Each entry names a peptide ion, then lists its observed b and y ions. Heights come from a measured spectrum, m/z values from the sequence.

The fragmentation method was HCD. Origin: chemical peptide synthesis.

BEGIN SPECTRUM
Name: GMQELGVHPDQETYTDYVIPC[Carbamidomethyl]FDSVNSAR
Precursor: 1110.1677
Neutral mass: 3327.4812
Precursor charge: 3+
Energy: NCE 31
Product m/z	I	annotation
175.119	5.3	y1
189.069	1.6	b2
246.156	0.2	y2
317.128	5.7	b3
446.170	2.6	b4
447.231	2.2	y4
448.217	3.1	y8++
528.232	2.3	y9++
546.299	0.6	y5
559.254	2.0	b5
576.759	27.3	y10++
616.276	4.1	b6
633.331	17.2	y6
661.296	0.2	b12++
711.820	2.1	b13++
715.344	2.5	b7
748.358	5.5	y7
764.367	1.2	y13++
821.880	0.4	y14++
843.875	1.1	b15++
852.403	2.2	b8
872.404	4.4	y15++
895.427	5.7	y8
901.388	10.6	b16++
953.936	3.0	y16++
982.920	7.2	b17++
1032.454	2.5	b18++
1055.458	6.4	y9
1068.981	1.7	y18++
1088.996	1.5	b19++
1152.510	100.0	y10
1190.524	0.5	y20++
1192.542	0.4	b11
1265.594	16.7	y11
1321.584	3.4	b12
1364.663	5.4	y12
1385.624	0.6	y24++
1422.632	3.5	b13
1527.726	0.8	y13
1570.717	0.9	y27++
1585.695	3.8	b14
1801.770	0.5	b16
END SPECTRUM

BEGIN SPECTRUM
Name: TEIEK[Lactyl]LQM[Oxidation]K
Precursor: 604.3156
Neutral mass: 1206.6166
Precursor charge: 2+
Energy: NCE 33
Product m/z	I	annotation
147.113	14.4	y1
231.098	100.0	b2
294.148	19.8	y2
344.182	10.2	b3
368.207	1.5	y5++
422.207	11.2	y3
432.728	2.3	y6++
489.270	7.3	y7++
535.291	27.3	y4
673.340	3.2	b5
735.407	30.7	y5
786.424	1.9	b6
864.450	50.9	y6
977.534	38.5	y7
1106.576	2.0	y8
END SPECTRUM

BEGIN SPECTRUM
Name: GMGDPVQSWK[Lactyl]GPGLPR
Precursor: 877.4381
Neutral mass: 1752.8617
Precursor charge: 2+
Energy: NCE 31
Product m/z	I	annotation
175.119	18.8	y1
189.069	27.7	b2
246.091	17.0	b3
272.172	67.9	y2
361.118	18.5	b4
385.256	2.1	y3
458.170	12.1	b5
535.293	1.7	y9++
539.330	49.7	y5
557.239	25.5	b6
596.352	100.0	y6
599.322	12.7	y10++
685.297	33.8	b7
685.314	33.8	b13++
697.383	54.0	y12++
754.896	5.9	y13++
772.329	5.9	b8
796.468	42.9	y7
958.409	3.1	b9
982.547	33.8	y8
1069.579	61.2	y9
1158.525	2.6	b10
1197.637	61.4	y10
1215.546	1.3	b11
1296.706	7.0	y11
1393.759	32.8	y12
1508.786	1.5	y13
END SPECTRUM

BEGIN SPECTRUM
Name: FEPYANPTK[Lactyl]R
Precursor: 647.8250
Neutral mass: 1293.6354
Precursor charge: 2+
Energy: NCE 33
Product m/z	I	annotation
175.119	9.3	y1
277.118	19.2	b2
344.193	1.0	y5++
374.171	1.0	b3
375.235	2.6	y2
461.243	2.0	y7++
476.283	3.4	y3
509.769	52.8	y8++
537.234	0.8	b4
573.336	74.4	y4
608.271	1.6	b5
687.378	51.3	y5
758.416	97.4	y6
921.479	51.2	y7
1018.532	100.0	y8
1147.574	1.0	y9
END SPECTRUM